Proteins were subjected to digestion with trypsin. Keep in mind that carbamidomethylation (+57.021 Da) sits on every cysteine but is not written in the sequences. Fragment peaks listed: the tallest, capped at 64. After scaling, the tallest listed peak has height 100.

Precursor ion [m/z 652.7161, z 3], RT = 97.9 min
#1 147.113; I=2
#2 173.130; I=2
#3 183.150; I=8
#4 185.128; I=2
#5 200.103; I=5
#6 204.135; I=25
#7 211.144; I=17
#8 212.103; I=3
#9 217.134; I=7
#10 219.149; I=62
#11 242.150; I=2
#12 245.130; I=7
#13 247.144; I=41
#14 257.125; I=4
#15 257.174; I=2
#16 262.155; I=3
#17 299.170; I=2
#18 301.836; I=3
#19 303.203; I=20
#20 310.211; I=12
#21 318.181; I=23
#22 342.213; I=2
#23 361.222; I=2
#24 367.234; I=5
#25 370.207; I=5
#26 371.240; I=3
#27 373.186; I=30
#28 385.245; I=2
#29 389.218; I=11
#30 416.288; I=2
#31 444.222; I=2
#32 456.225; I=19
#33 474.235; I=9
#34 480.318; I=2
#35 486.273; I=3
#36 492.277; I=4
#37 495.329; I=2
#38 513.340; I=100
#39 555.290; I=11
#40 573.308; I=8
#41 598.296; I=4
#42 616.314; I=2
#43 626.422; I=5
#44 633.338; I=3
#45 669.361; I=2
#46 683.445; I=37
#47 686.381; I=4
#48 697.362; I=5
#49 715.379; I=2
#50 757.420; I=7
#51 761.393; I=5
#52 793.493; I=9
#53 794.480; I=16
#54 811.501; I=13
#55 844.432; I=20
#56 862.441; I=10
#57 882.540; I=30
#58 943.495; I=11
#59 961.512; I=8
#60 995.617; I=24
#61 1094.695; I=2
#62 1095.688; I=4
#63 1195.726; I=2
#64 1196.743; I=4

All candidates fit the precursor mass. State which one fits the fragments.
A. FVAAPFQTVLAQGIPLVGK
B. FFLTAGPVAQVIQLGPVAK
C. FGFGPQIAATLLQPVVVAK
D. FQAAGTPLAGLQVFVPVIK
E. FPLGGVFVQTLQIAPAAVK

FVAAPFQTVLAQGIPLVGK, labeled A. Per candidate, the matched b and y ions number 20 for A, 1 for B, 2 for C, 1 for D and 2 for E.

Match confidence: 0.99
Peaks accounted for:
m/z 147.113: y1
m/z 183.150: IP-28 internal
m/z 185.128: LA internal
m/z 200.103: AQ internal
m/z 204.135: y2
m/z 211.144: IP internal
m/z 217.134: PF-28 internal
m/z 219.149: a2
m/z 242.150: VAA internal
m/z 245.130: PF internal
m/z 247.144: b2
m/z 257.125: AQG internal
m/z 257.174: y5^2+
m/z 299.170: QGI internal
m/z 303.203: y3
m/z 310.211: PLV internal
m/z 318.181: b3
m/z 361.222: a4
m/z 367.234: PLVG internal
m/z 370.207: LAQG internal
m/z 373.186: PFQ internal
m/z 385.245: TVLA internal
m/z 389.218: b4
m/z 416.288: y4
m/z 444.222: APFQ internal
m/z 474.235: PFQT internal
m/z 486.273: b5
m/z 513.340: y5
m/z 626.422: y6
m/z 633.338: b6
m/z 683.445: y7
m/z 686.381: PFQTVL internal
m/z 761.393: b7
m/z 794.480: y8-17
m/z 811.501: y8
m/z 844.432: b8-18
m/z 862.441: b8
m/z 882.540: y9
m/z 943.495: b9-18
m/z 961.512: b9
m/z 995.617: y10
m/z 1094.695: y11